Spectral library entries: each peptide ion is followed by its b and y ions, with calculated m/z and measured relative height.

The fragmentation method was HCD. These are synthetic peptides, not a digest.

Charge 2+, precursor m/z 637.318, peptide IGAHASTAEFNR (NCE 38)
171.11|160 b2;
175.12|220 y1;
242.15|30 b3;
289.16|40 y2;
379.21|200 b4;
436.23|200 y3;
450.25|100 b5;
516.75|340 y9++;
537.28|20 b6;
552.27|30 y10++;
565.27|70 y4;
580.78|90 y11++;
636.31|120 y5;
638.33|10 b7;
709.36|10 b8;
737.36|200 y6;
824.39|869 y7;
838.41|30 b9;
895.43|999 y8;
1032.49|80 y9;
1103.52|20 y10;
1160.54|40 y11

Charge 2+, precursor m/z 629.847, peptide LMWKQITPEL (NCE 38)
132.10|150 y1;
245.13|140 b2;
261.14|150 y2;
358.20|999 y3;
431.21|120 b3;
459.24|150 y4;
559.31|60 b4;
687.36|370 b5;
800.45|120 b6;
828.48|50 y7;
901.50|100 b7;
1014.56|40 y8

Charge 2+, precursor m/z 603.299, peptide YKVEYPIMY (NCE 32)
182.08|999 y1;
292.17|170 b2;
313.12|819 y2;
390.70|240 b6++;
391.23|70 b3;
520.28|210 b4;
523.26|190 y4;
683.34|539 b5;
686.32|60 y5;
780.39|220 b6;
893.48|729 b7;
1024.52|150 b8

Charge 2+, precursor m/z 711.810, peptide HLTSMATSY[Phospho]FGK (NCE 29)
147.11|170 y1;
204.13|100 y2;
251.15|889 b2;
351.20|110 y3;
352.20|90 b3;
439.23|20 b4;
570.27|50 b5;
594.23|70 y4;
641.31|70 b6;
681.26|100 y5;
742.36|60 b7;
782.31|130 y6;
853.35|190 y7;
984.39|110 y8;
1071.42|230 y9;
1072.42|80 b9;
1172.47|999 y10;
1219.49|50 b10;
1276.51|100 b11;
1285.55|210 y11

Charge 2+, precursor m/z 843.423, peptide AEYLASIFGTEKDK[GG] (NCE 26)
201.09|100 b2;
261.16|70 y1;
364.15|410 b3;
376.18|80 y2;
477.23|220 b4;
504.28|120 y3;
548.27|170 b5;
633.32|90 y4;
635.30|120 b6;
661.85|50 y11++;
734.37|170 y5;
743.38|140 y12++;
748.39|70 b7;
791.39|519 y6;
895.46|60 b8;
938.46|999 y7;
1051.54|250 y8;
1138.57|579 y9;
1209.61|430 y10;
1322.70|80 y11;
1425.69|60 b13

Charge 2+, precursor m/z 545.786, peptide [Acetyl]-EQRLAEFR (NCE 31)
175.12|180 y1;
300.12|30 b2;
322.19|869 y2;
396.23|10 y6++;
456.22|70 b3;
460.26|999 y7++;
522.27|130 y4;
569.30|30 b4;
635.35|160 y5;
640.34|80 b5;
769.38|589 b6;
916.45|80 b7

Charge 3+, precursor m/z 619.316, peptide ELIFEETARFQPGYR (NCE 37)
175.12|280 y1;
243.13|749 b2;
356.22|60 b3;
395.20|30 y3;
462.25|40 y7++;
492.26|320 y4;
497.76|60 y8++;
548.29|230 y9++;
612.81|300 y10++;
620.32|100 y5;
677.33|539 y11++;
750.87|739 y12++;
767.38|200 y6;
807.41|999 y13++;
1095.57|30 y9

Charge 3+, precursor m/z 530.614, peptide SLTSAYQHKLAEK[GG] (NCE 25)
201.12|170 b2;
261.16|50 y1;
302.17|30 b3;
390.20|10 y2;
461.24|20 y3;
565.80|40 y8++;
601.32|50 y9++;
644.84|180 y10++;
665.34|20 b12++;
695.36|999 y11++;
702.41|20 y5;
751.90|20 y12++;
839.47|20 y6;
1130.60|10 y8

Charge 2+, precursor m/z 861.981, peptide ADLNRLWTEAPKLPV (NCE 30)
215.14|669 y2;
328.22|130 y3;
485.76|10 b8++;
550.28|50 b9++;
553.37|60 y5;
570.30|40 b5;
585.80|50 b10++;
624.41|10 y6;
634.33|30 b11++;
683.38|40 b6;
698.37|70 b12++;
754.91|999 b13++;
768.95|40 y13++;
803.44|50 b14++;
826.46|10 y14++;
869.46|100 b7;
970.51|40 b8;
1099.55|230 b9;
1170.59|759 b10;
1395.74|170 b12;
1508.82|170 b13

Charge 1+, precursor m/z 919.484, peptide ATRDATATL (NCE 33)
173.09|174 b2;
233.15|174 y2;
329.19|478 b3;
444.22|999 b4;
515.26|217 b5;
616.30|174 b6;
687.34|217 b7;
747.40|304 y7;
788.39|521 b8

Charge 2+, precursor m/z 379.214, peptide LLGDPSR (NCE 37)
175.12|220 y1;
227.18|20 b2;
262.15|20 y2;
359.20|999 y3;
531.25|120 y5;
644.34|60 y6

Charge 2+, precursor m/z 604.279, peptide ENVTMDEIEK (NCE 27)
147.11|70 y1;
244.09|370 b2;
276.16|80 y2;
343.16|80 b3;
389.24|60 y3;
433.20|50 y7++;
444.21|40 b4;
482.74|20 y8++;
518.28|80 y4;
633.31|330 y5;
764.35|549 y6;
865.40|999 y7;
964.47|280 y8;
1078.51|20 y9

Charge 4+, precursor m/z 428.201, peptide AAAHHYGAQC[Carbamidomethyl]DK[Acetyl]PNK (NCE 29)
143.08|190 b2;
147.11|150 y1;
179.61|140 y3++;
214.12|30 b3;
261.16|290 y2;
264.66|10 y4++;
326.15|30 b6++;
351.18|60 b4;
354.66|220 b7++;
358.21|999 y3;
390.18|200 b8++;
454.21|340 b9++;
488.24|150 b5;
528.31|210 y4;
534.23|40 b10++;
591.74|250 b11++;
643.34|130 y5;
651.30|120 b6;
708.32|110 b7;
779.36|220 b8;
803.37|50 y6;
907.42|140 b9

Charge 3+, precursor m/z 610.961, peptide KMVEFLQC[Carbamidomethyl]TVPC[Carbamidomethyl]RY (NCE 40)
182.08|90 y1;
260.14|10 b2;
298.14|180 y4++;
338.18|40 y2;
359.21|70 b3;
374.71|20 b6++;
488.25|90 b4;
498.21|110 y3;
595.27|999 y4;
635.32|250 b5;
694.33|120 y5;
748.41|180 b6;
795.38|110 y6;
876.46|40 b7;
955.41|100 y7;
1083.47|10 y8